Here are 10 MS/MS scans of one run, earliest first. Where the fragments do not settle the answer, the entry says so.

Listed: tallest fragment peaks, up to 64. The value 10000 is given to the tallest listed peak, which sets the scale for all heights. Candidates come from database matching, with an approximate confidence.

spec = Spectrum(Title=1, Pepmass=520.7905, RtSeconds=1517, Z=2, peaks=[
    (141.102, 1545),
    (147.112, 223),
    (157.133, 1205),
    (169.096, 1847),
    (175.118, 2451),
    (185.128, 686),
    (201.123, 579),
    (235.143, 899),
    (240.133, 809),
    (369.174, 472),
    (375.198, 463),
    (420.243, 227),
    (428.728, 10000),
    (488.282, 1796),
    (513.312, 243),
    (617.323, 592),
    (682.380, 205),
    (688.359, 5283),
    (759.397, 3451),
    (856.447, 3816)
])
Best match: IAPAAEIAER
Reliability: confident, 99%
Modified residues: none
Intensity explained: 94%
Bonds covered: 7 of 9
Explained peaks:
141.102 AP-CO internal
157.133 a2
169.096 AP internal
175.118 y1
185.128 b2
240.133 APA internal
369.174 PAAE internal
375.198 y3
428.728 y8++
488.282 y4
617.323 y5
688.359 y6
759.397 y7
856.447 y8

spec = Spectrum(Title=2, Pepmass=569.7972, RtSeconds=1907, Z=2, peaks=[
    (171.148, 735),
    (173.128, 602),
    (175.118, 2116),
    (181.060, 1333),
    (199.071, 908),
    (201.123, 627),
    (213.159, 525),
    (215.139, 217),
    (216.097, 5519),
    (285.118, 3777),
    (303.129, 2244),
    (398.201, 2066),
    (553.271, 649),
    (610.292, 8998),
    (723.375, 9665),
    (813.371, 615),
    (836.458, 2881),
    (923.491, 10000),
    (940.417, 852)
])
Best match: SQSILGSYGAR
Reliability: confident, 98%
Modified residues: none
Intensity explained: 92%
Bonds covered: 6 of 10
Explained peaks:
173.128 SI-CO internal
175.118 y1
199.071 b2-NH3
201.123 SI internal
216.097 b2
285.118 b3-H2O
303.129 b3
398.201 b4-H2O
553.271 y5
610.292 y6
723.375 y7
836.458 y8
923.491 y9

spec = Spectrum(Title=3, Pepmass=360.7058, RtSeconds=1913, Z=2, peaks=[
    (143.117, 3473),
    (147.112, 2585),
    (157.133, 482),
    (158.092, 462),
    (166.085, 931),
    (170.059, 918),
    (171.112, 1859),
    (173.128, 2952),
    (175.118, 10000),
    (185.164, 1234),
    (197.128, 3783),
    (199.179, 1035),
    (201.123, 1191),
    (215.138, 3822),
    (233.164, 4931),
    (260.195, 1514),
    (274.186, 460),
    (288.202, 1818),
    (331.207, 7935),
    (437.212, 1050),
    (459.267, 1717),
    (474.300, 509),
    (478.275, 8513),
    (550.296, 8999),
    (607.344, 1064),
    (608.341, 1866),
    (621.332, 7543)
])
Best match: not identified

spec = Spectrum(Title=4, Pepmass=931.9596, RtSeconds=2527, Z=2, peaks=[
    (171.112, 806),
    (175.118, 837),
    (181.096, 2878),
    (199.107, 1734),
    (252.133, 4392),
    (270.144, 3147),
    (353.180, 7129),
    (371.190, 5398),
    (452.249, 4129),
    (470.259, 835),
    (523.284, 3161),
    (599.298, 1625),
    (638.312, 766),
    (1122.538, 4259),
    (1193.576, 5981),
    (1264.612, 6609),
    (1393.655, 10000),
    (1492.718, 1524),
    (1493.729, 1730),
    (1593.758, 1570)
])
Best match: PTATVEAANEQLDNYVK
Reliability: confident, 99%
Modified residues: none
Intensity explained: 99%
Bonds covered: 9 of 16
Explained peaks:
171.112 a2
181.096 b2-H2O
199.107 b2
252.133 b3-H2O
270.144 b3
353.180 b4-H2O
371.190 b4
452.249 b5-H2O
470.259 b5
523.284 y4
599.298 b6
638.312 y5
1122.538 y9
1193.576 y10
1264.612 y11
1393.655 y12
1492.718 y13
1493.729 y13 iso1
1593.758 y14

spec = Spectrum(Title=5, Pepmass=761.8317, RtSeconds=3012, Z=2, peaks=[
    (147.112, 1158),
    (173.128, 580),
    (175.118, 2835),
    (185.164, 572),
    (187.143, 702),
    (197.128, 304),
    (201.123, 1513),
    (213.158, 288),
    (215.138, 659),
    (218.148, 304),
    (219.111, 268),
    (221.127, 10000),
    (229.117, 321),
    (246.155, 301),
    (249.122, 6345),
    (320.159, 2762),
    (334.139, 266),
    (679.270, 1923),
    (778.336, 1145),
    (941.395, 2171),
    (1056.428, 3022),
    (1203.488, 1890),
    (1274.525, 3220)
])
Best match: TFAFDYVC[Carbamidomethyl]DDAAK
Reliability: confident, 99%
Modified residues: carbamidomethylation on C8
Intensity explained: 85%
Bonds covered: 8 of 12
Explained peaks:
147.112 y1
201.123 y2-NH3
218.148 y2
219.111 FA internal
221.127 a2
249.122 b2
320.159 b3
334.139 AFD internal
679.270 y6
778.336 y7
941.395 y8
1056.428 y9
1203.488 y10
1274.525 y11

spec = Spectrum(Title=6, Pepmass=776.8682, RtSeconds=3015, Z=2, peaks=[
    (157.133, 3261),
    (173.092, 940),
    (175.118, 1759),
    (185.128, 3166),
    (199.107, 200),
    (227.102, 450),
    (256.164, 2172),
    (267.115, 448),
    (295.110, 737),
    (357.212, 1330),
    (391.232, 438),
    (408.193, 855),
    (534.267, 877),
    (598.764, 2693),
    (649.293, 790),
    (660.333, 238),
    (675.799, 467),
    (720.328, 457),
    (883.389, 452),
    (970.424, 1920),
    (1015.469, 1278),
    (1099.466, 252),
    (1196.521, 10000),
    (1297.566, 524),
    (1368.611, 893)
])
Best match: AIATPESYADMIDR
Reliability: possible, 50%
Competing matches: AIATPESYADMLDR, possible, 50%
The I/L forms fit the peaks equally well.
Explained peaks (first sequence):
157.133 a2
173.092 AT internal
175.118 y1
185.128 b2
199.107 TP internal
227.102 PE internal
256.164 b3
357.212 b4
534.267 y4
598.764 y10++
649.293 y5
675.799 y12-H2O++
720.328 y6
883.389 y7
970.424 y8
1099.466 y9
1196.521 y10
1297.566 y11
1368.611 y12

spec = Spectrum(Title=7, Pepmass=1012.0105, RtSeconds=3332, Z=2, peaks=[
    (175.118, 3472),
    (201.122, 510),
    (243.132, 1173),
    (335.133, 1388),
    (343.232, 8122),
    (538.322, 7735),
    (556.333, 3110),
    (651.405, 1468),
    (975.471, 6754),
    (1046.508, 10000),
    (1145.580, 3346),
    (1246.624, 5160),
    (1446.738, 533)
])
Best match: GYNIESLTVAPTEDASLSR
Reliability: probable, 90%
Modified residues: none
Intensity explained: 61%
Bonds covered: 7 of 18
Explained peaks:
175.118 y1
201.122 SL internal
243.132 IE internal
335.133 b3
975.471 y9
1046.508 y10
1145.580 b11
1246.624 b12
1446.738 y14

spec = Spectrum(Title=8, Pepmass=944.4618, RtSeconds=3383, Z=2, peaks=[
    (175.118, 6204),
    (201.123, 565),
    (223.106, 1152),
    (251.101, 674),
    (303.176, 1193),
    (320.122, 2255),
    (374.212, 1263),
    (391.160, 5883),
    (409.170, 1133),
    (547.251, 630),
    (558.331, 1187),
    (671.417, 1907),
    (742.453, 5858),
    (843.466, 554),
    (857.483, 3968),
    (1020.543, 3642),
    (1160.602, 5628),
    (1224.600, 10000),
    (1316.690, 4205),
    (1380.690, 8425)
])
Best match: SYSAVGVGM[Oxidation]YDALALAGAR
Reliability: probable, 90%
Modified residues: oxidation on M9
Intensity explained: 98%
Bonds covered: 12 of 18
Explained peaks:
175.118 y1
223.106 a2
251.101 b2
303.176 y3
320.122 b3-H2O
374.212 y4
391.160 b4-H2O
409.170 b4
547.251 b6-H2O
558.331 y6
671.417 y7
742.453 y8
857.483 y9
1020.543 y10
1160.602 y12-CH4SO
1224.600 y12
1316.690 y14-CH4SO
1380.690 y14

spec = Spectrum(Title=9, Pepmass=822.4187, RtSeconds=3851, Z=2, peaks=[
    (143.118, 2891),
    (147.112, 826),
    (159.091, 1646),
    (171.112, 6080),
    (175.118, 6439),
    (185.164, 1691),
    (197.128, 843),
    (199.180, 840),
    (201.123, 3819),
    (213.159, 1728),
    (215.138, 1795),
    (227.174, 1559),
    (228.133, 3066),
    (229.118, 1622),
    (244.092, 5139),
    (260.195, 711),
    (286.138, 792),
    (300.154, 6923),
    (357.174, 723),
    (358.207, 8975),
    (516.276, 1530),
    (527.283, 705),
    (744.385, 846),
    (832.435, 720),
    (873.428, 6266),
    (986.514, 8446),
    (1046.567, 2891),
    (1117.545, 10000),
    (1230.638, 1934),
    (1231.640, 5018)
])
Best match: GLDQLMIELDGTPNK
Reliability: confident, 99%
Modified residues: none
Intensity explained: 63%
Bonds covered: 10 of 14
Explained peaks:
143.118 a2
147.112 y1
171.112 b2
201.123 LD-CO internal
229.118 LD internal
244.092 DQ internal
286.138 b3
357.174 LDQ internal
358.207 y3
516.276 y5
527.283 b5
744.385 y7
873.428 y8
986.514 y9
1117.545 y10
1230.638 y11

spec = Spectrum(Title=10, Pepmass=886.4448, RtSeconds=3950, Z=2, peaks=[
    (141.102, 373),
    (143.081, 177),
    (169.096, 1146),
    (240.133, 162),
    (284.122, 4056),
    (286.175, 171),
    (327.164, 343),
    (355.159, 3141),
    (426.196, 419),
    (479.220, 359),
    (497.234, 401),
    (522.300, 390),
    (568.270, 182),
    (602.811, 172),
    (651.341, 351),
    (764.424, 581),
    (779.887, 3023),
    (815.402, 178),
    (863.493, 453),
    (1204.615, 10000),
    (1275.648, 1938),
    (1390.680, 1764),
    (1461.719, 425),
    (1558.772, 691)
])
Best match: no confident match

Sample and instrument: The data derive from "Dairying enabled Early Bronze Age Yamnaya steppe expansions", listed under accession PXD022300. The sample: organism: Homo sapiens; material: dental calculus (ancient). Digestion was done with trypsin. MS used: Q Exactive HF.